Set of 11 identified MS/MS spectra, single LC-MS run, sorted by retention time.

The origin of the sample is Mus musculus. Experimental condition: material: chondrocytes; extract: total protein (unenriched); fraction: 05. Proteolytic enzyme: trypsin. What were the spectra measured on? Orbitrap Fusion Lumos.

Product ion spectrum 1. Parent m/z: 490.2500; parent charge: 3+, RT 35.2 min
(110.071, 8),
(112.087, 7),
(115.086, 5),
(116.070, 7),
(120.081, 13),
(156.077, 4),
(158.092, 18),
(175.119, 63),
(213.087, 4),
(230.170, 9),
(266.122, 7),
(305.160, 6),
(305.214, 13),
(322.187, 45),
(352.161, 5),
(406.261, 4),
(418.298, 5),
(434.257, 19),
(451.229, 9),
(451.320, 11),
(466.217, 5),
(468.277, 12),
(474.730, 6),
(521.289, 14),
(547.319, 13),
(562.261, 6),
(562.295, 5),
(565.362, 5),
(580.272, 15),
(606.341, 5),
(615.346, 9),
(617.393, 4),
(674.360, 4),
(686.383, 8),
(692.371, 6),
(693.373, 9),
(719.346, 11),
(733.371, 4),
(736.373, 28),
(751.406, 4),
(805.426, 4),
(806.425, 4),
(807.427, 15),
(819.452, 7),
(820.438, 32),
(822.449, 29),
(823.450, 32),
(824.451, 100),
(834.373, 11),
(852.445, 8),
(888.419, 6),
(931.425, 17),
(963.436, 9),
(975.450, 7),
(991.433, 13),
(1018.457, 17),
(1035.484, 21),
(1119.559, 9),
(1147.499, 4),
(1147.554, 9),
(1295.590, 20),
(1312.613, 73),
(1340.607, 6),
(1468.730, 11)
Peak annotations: 175.119 y1 +R; 322.187 y2 +F; 451.229 y3 +E; 580.272 y4 +E; 736.373 y5 +R; 474.730 y7^2+ +PD; 1035.484 y8 +S; 434.257 b1 +[TMTpro]-E; 521.289 b2 +S; 733.371 b4 +PD; 1147.554 b7 +REE; 158.092 y1-NH3; 305.160 y2-NH3; 562.261 y4-H2O; 719.346 y5-NH3; 834.373 y6-NH3; 931.425 y7-NH3; 466.217 y7-NH3^2+; 1018.457 y8-NH3; 406.261 a1; 1119.559 a7; 1468.730 parent; 112.087 imm(R-NH3); 120.081 imm(F); 305.214 cleaved tag
Rank 1: [TMTpro]-ESPDREEFR
Confidence: near certain, 99%
Modifications: a TMTpro tag on the N-terminus; Molecular formula: C56[13C]7H98N16[15N]2O22; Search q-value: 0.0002; From protein: Poly(A) polymerase alpha (Papola, Q61183); Organism: Mus musculus; Stretches of unproven order: P3-D4

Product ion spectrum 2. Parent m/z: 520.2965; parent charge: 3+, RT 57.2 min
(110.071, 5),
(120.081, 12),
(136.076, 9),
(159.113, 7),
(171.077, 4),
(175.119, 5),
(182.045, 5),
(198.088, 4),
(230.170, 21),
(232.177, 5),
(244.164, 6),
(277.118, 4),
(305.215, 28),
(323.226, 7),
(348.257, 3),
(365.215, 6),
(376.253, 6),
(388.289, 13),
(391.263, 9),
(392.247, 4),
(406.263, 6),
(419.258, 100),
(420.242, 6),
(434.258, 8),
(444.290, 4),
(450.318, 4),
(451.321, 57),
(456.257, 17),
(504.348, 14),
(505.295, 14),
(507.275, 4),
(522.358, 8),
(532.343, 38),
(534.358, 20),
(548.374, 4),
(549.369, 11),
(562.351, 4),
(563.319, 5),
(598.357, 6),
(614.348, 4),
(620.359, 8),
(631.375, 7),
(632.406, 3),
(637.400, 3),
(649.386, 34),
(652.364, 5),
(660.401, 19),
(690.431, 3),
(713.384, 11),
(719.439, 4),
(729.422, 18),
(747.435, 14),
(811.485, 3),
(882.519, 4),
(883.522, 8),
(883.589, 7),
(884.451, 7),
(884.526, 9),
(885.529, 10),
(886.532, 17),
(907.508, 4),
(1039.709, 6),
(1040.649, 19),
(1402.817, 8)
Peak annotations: 451.321 y1 +K[TMTpro]; 598.357 y2 +M[Oxidation]; 713.384 y3 +D; 419.258 b1 +[TMTpro]-N; 532.343 b2 +L; 660.401 b3 +Q; 747.435 b4 +S; 534.358 y2-CH4SO; 649.386 y3-CH4SO; 729.422 b4-H2O; 391.263 a1; 504.348 a2; 632.406 a3; 719.439 a4; 305.215 cleaved tag
Rank 1: [TMTpro]-NLQSVDM[Oxidation]K[TMTpro]
Confidence: near certain, 99%
Modifications: a TMTpro tag on the N-terminus, oxidation on M7 and a TMTpro tag on K8; Molecular formula: C54[13C]14H117N13[15N]4O21S; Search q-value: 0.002; From protein: CD44 antigen (Cd44, P15379); Organism: Mus musculus; Stretches of unproven order: none

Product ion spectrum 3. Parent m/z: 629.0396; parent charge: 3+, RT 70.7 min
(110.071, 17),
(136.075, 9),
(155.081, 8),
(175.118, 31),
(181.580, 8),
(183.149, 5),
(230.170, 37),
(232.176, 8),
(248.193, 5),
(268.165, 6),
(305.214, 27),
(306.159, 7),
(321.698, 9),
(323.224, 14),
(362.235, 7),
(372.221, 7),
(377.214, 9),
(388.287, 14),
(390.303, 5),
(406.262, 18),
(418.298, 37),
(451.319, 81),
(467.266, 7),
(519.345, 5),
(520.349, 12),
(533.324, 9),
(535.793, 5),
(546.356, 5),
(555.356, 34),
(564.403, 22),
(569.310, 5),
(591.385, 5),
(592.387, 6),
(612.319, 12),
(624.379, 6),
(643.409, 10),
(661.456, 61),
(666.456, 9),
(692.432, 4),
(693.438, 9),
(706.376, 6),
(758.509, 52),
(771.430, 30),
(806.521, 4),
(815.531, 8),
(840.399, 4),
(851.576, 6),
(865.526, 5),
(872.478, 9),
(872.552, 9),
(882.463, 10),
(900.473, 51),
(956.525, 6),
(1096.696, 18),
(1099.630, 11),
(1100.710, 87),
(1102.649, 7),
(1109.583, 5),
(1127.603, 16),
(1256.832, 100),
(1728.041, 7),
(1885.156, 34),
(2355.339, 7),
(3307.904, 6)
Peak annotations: 451.319 y1 +K[TMTpro]; 564.403 y2 +L; 661.456 y3 +P; 758.509 y4 +P; 815.531 y5 +G; 872.552 y6 +G; 418.298 b1 +[TMTpro]-L; 555.356 b2 +H; 321.698 b3^2+ +S; 771.430 b4 +E; 900.473 b5 +E; 535.793 b7^2+ +LG; 1127.603 b8 +G; 624.379 b3-H2O; 377.214 b4-H2O^2+; 882.463 b5-H2O; 1109.583 b8-H2O; 390.303 a1; 872.478 a5; 155.081 int GP; 110.071 imm(H); 305.214 cleaved tag
Rank 1: [TMTpro]-LHSEELGGPPLK[TMTpro]
Confidence: near certain, 99%
Modifications: a TMTpro tag on the N-terminus and a TMTpro tag on K12; Molecular formula: C73[13C]14H143N17[15N]4O24; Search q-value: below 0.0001; From protein: NGFI-A-binding protein 2 (Nab2, Q61127); Organism: Mus musculus; Stretches of unproven order: none

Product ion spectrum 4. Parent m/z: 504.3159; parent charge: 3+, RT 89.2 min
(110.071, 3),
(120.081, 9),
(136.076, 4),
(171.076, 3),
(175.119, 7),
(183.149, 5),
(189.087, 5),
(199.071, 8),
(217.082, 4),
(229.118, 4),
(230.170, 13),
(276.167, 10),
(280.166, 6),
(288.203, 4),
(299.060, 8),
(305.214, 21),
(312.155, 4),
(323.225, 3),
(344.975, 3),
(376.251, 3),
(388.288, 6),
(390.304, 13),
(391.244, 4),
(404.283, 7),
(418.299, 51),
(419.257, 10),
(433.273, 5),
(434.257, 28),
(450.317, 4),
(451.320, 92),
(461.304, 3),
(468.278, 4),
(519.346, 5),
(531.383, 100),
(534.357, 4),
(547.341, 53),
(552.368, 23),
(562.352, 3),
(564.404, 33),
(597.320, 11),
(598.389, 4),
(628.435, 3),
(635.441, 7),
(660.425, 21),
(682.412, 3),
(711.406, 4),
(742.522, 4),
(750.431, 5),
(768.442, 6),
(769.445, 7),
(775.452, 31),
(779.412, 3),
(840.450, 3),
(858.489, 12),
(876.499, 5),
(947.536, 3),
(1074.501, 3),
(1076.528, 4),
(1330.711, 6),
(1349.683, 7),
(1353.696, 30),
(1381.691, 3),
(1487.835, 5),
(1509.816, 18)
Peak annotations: 451.320 y1 +K[TMTpro]; 564.404 y2 +L; 635.441 y3 +A; 434.257 b1 +[TMTpro]-E; 547.341 b2 +I; 660.425 b3 +L; 775.452 b4 +D; 876.499 b5 +T; 947.536 b6 +A; 858.489 b5-H2O; 519.346 a2; 305.214 cleaved tag
Rank 1: [TMTpro]-EILDTALK[TMTpro]
Confidence: near certain, 99%
Modifications: a TMTpro tag on the N-terminus and a TMTpro tag on K8; Molecular formula: C56[13C]14H121N11[15N]4O20; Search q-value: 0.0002; Stretches of unproven order: none

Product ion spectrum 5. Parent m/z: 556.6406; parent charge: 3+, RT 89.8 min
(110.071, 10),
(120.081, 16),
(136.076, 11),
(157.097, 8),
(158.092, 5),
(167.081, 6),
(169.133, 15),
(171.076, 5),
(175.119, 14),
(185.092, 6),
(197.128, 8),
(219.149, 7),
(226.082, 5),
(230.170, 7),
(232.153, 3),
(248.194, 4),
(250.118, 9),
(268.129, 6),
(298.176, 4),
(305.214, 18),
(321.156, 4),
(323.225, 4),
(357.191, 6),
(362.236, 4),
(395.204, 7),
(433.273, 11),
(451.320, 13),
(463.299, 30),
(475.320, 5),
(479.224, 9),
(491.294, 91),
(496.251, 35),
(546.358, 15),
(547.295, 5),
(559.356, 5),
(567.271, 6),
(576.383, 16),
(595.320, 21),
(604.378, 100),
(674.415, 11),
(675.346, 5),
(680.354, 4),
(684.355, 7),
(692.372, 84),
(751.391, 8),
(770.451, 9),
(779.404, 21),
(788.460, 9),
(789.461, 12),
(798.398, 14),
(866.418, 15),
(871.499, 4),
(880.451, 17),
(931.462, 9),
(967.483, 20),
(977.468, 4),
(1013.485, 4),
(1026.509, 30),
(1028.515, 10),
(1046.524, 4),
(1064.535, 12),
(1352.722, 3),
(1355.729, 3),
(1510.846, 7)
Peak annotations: 175.119 y1 +R; 395.204 y3 +GY; 496.251 y4 +T; 595.320 y5 +V; 692.372 y6 +P; 779.404 y7 +S; 880.451 y8 +T; 967.483 y9 +S; 1064.535 y10 +P; 491.294 b1 +[TMTpro]-W; 604.378 b2 +L; 788.460 b4 +PS; 158.092 y1-NH3; 321.156 y2-NH3; 479.224 y4-NH3; 675.346 y6-NH3; 1046.524 y10-H2O; 770.451 b4-H2O; 871.499 b5-H2O; 463.299 a1; 576.383 a2; 157.097 int PS-CO; 167.081 int PS-H2O; 169.133 int PV-CO; 185.092 int PS; 197.128 int PV; 298.176 int LPS; 136.076 imm(Y); 305.214 cleaved tag
Rank 1: [TMTpro]-WLPSTSPVTGYR
Confidence: near certain, 99%
Modifications: a TMTpro tag on the N-terminus; Molecular formula: C71[13C]7H119N17[15N]2O21; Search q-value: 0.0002; From protein: Fibronectin (Fn1, P11276); Organism: Mus musculus; Stretches of unproven order: G10-Y11

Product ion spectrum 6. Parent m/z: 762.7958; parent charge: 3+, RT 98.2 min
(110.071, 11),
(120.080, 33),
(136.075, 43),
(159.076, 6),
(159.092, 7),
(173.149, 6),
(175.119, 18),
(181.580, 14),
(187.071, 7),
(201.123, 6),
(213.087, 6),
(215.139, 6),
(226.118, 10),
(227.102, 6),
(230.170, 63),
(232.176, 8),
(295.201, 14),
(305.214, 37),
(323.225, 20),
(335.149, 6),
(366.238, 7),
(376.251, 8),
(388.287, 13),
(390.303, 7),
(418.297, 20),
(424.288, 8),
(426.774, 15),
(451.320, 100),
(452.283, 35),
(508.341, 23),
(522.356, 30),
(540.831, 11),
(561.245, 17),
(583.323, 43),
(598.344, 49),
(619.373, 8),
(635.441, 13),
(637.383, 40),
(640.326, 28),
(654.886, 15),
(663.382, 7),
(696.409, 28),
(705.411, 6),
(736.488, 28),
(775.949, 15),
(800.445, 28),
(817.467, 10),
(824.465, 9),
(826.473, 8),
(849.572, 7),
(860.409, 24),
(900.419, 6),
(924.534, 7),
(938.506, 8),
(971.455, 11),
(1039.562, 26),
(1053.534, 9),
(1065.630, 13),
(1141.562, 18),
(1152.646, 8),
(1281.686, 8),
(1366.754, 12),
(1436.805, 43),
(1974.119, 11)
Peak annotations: 451.320 y1 +K[TMTpro]; 522.356 y2 +A; 635.441 y3 +L; 736.488 y4 +T; 849.572 y5 +L; 426.774 b2^2+ +[TMTpro]-K[TMTpro]D; 540.831 b4^2+ +ID; 598.344 b5^2+ +D; 654.886 b6^2+ +L; 775.949 b8^2+ +EL; 826.473 b9^2+ +T; 817.467 b9-H2O^2+; 305.214 cleaved tag
Rank 1: [TMTpro]-K[TMTpro]DIDDLELTLAK[TMTpro]
Confidence: near certain, 99%
Modifications: a TMTpro tag on the N-terminus, a TMTpro tag on K1 and a TMTpro tag on K12; Molecular formula: C84[13C]21H179N17[15N]6O31; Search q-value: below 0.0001; Stretches of unproven order: K1-D2, I3-D4

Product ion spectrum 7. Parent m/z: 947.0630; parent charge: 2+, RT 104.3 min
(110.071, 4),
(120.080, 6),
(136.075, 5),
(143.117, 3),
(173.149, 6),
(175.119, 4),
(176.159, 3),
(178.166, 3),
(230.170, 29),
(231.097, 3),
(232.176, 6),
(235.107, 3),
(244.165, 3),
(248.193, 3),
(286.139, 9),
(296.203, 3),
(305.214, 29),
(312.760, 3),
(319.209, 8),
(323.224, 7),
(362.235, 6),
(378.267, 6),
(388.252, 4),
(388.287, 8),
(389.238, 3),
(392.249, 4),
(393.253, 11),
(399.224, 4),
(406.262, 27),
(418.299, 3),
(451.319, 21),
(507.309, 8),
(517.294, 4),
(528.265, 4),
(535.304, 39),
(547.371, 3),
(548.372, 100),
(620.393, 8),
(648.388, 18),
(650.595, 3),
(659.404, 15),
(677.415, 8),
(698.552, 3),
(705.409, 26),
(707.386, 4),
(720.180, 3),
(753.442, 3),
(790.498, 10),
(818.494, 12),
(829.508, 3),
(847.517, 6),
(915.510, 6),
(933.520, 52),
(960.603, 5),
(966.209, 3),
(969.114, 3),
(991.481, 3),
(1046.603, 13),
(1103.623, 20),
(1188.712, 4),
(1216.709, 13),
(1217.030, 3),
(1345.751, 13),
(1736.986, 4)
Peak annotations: 451.319 y1 +K[TMTpro]; 548.372 y2 +P; 677.415 y3 +E; 790.498 y4 +L; 847.517 y5 +G; 960.603 y6 +L; 1188.712 y8 +LD; 406.262 b1 +[TMTpro]-T; 535.304 b2 +E; 648.388 b3 +L; 705.409 b4 +G; 818.494 b5 +L; 933.520 b6 +D; 1046.603 b7 +L; 1103.623 b8 +G; 1216.709 b9 +L; 1345.751 b10 +E; 659.404 y3-H2O; 829.508 y5-H2O; 517.294 b2-H2O; 915.510 b6-H2O; 378.267 a1; 507.309 a2; 620.393 a3; 286.139 int GLD; 399.224 int LGLD; 305.214 cleaved tag
Rank 1: [TMTpro]-TELGLDLGLEPK[TMTpro]
Confidence: near certain, 99%
Modifications: a TMTpro tag on the N-terminus and a TMTpro tag on K12; Molecular formula: C73[13C]14H147N15[15N]4O26; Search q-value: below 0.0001; From protein: Protein LYRIC (Mtdh, Q80WJ7); Organism: Mus musculus; Stretches of unproven order: none

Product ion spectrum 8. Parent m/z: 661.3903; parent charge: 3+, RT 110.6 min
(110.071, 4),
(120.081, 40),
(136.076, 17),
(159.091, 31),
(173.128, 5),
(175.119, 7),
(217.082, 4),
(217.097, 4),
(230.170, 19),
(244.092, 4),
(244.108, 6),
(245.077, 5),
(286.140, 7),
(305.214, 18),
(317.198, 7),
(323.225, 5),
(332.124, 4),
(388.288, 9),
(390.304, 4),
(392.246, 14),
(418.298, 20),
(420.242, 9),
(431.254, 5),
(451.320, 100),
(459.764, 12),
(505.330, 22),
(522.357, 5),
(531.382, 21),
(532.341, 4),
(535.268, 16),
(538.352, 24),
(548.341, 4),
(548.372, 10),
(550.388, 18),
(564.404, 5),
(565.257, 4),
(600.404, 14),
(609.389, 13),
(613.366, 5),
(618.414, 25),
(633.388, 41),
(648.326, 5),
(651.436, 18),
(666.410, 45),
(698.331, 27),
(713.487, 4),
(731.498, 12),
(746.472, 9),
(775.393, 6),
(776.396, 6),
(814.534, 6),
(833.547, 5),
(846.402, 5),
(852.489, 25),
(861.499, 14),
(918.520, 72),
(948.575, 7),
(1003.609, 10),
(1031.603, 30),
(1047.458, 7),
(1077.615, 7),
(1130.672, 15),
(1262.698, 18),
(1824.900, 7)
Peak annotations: 451.320 y1 +K[TMTpro]; 538.352 y2 +S; 609.389 y3 +A; 666.410 y4 +G; 852.489 y5 +W; 392.246 b1 +[TMTpro]-S; 505.330 b2 +I; 633.388 b3 +Q; 746.472 b4 +L; 861.499 b5 +D; 918.520 b6 +G; 1031.603 b7 +L; 1130.672 b8 +V; 1003.609 a7; 244.108 int WG; 286.140 int LDG; 159.091 imm(W); 305.214 cleaved tag
Rank 1: [TMTpro]-SIQLDGLVWGASK[TMTpro]
Confidence: near certain, 99%
Modifications: a TMTpro tag on the N-terminus and a TMTpro tag on K13; Molecular formula: C78[13C]14H150N18[15N]4O25; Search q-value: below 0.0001; From protein: Elongation factor 1-delta (Eef1d, P57776); Organism: Mus musculus; Stretches of unproven order: none

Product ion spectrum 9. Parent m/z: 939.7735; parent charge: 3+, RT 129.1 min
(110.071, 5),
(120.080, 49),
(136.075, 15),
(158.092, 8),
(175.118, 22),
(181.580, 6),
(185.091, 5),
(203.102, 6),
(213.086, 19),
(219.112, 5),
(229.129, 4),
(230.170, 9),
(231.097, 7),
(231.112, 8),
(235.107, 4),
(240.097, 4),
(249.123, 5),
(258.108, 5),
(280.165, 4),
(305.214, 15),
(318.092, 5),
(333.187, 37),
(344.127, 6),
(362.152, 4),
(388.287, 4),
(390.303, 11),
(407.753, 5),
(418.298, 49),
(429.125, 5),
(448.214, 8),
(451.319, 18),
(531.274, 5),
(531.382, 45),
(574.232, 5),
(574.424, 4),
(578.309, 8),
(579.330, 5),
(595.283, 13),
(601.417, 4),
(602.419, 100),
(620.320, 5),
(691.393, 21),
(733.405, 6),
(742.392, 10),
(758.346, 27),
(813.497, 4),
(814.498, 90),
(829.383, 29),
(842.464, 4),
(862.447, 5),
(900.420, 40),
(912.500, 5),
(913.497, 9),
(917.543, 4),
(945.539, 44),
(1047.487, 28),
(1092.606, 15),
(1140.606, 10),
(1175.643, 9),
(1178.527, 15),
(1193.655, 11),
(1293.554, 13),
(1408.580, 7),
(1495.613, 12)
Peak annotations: 175.118 y1 +R; 333.187 y3 +SA; 448.214 y4 +D; 595.283 y5 +F; 758.346 y6 +Y; 829.383 y7 +A; 900.420 y8 +A; 1047.487 y9 +F; 1178.527 y10 +M; 1293.554 y11 +D; 1408.580 y12 +D; 1495.613 y13 +S; 418.298 b1 +[TMTpro]-I; 531.382 b2 +L; 602.419 b3 +A; 814.498 b5 +PD; 945.539 b6 +M; 1092.606 b7 +F; 1193.655 b8 +T; 158.092 y1-NH3; 229.129 y2-NH3; 1175.643 b8-H2O; 390.303 a1; 574.424 a3; 917.543 a6; 185.091 int PD-CO; 203.102 int TE-CO; 213.086 int PD; 219.112 int FA; 231.097 int TE; 231.112 int FT-H2O; 235.107 int AY; 249.123 int FT; 318.092 int SDD; 344.127 int PDM; 120.080 imm(F); 136.075 imm(Y); 305.214 cleaved tag
Rank 1: [TMTpro]-ILAPDMFTESDDMFAAYFDSAR
Confidence: near certain, 99%
Modifications: a TMTpro tag on the N-terminus; Molecular formula: C120[13C]7H186N26[15N]2O40S2; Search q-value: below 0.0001; Stretches of unproven order: P4-D5, S20-A21

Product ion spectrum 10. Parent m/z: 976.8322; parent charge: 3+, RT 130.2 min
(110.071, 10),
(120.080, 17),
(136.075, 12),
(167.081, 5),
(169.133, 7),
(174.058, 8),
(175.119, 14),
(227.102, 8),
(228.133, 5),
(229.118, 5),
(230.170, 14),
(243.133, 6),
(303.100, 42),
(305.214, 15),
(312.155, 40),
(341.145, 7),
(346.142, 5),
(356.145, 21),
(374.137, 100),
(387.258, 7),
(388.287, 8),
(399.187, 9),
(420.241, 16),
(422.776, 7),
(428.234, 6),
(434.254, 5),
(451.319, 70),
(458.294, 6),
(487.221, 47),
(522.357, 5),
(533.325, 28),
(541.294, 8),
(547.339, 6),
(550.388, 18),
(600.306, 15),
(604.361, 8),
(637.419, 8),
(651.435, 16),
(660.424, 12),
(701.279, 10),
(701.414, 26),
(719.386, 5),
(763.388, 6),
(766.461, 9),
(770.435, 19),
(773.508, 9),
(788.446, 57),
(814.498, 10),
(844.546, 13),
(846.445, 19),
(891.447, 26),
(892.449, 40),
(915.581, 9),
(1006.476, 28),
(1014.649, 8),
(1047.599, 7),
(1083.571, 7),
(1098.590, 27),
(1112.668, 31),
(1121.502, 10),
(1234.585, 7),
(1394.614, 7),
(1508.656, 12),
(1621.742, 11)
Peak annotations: 451.319 y1 +K[TMTpro]; 550.388 y2 +V; 637.419 y3 +S; 766.461 y4 +E; 763.388 b4; 891.447 b5 +Q; 305.214 cleaved tag
Rank 1: [TMTpro]-QQDSQPEEVMDVLEMVESVK[TMTpro]
Confidence: very likely, 90%
Modifications: a TMTpro tag on the N-terminus and a TMTpro tag on K20; Molecular formula: C112[13C]14H208N26[15N]4O44S2; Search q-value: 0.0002; From protein: Pinin (Pnn, O35691); Organism: Mus musculus; Stretches of unproven order: Q1-S4, P6-V16

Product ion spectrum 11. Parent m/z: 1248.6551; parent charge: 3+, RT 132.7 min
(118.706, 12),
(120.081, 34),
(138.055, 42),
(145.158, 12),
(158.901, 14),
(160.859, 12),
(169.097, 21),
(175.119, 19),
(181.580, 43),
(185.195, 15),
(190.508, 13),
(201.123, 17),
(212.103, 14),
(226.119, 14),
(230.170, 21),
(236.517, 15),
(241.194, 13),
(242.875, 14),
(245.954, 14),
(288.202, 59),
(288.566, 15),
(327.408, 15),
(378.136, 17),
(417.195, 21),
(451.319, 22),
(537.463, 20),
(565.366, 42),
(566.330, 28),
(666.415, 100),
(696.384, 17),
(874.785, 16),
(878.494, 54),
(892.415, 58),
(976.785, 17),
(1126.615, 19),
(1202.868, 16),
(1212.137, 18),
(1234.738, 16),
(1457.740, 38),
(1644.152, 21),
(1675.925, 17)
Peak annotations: 175.119 y1 +R; 288.202 y2 +L; 892.415 y7; 1457.740 y13; 565.366 b2 +[TMTpro]-FL; 666.415 b3 +T; 878.494 b5 +PD; 1126.615 b7 +FT; 169.097 int PA; 201.123 int SL; 212.103 int PN; 226.119 int PAG; 417.195 int TSLD; 566.330 int PAGINI; 120.081 imm(F)
Rank 1: [TMTpro]-FLTPDFTSLDVLTFAGSGIPAGINIPNYDDLR
Confidence: very likely, 90%
Modifications: a TMTpro tag on the N-terminus; Molecular formula: C166[13C]7H264N38[15N]2O52; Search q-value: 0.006; From protein: Dipeptidyl peptidase 3 (Dpp3, Q99KK7); Organism: Mus musculus; Stretches of unproven order: F1-L2, P4-D5, F6-T7, S8-I19, P20-I25, P26-D30